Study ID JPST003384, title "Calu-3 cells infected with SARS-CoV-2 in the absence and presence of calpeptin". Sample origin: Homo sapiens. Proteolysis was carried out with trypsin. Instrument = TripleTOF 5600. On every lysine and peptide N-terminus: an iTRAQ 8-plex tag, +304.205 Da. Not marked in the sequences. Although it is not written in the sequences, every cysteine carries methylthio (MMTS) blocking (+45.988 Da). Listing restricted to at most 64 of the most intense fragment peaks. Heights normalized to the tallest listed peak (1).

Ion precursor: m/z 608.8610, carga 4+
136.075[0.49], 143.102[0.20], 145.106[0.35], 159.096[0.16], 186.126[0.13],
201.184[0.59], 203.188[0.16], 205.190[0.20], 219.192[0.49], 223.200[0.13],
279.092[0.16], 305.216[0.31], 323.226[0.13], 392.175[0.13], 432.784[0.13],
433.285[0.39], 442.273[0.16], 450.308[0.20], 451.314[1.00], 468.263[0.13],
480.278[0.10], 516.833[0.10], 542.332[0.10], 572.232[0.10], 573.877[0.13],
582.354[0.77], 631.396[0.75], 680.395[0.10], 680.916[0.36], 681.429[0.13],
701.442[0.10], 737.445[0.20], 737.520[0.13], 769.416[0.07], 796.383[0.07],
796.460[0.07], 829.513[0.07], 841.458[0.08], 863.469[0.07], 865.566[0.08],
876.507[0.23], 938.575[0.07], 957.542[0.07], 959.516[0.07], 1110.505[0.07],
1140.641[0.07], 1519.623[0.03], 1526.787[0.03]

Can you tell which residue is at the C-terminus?
Lysine (K)

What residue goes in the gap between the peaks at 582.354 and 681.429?
The observed gap, 99.075, agrees with the residue mass of valine (V), 99.068.

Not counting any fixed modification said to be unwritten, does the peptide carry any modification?
No reportable modification.

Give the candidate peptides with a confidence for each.
KQPALDVLYDVMK (confidence 0.90)

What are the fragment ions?
451.314 (y1); 582.354 (y2); 631.396 (b6²⁺); 136.075 (imm Y); 433.285 (b2²⁺); 680.916 (b7²⁺); 876.507 (b10²⁺); 737.520 (b1); 573.877 (b5²⁺); 681.429 (y3); 865.566 (b2); 796.460 (y4); 959.516 (y5)

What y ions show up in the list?
y1, y2, y3, y4 and y5.

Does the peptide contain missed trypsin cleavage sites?
No cut occurred after K1, so the count is 1.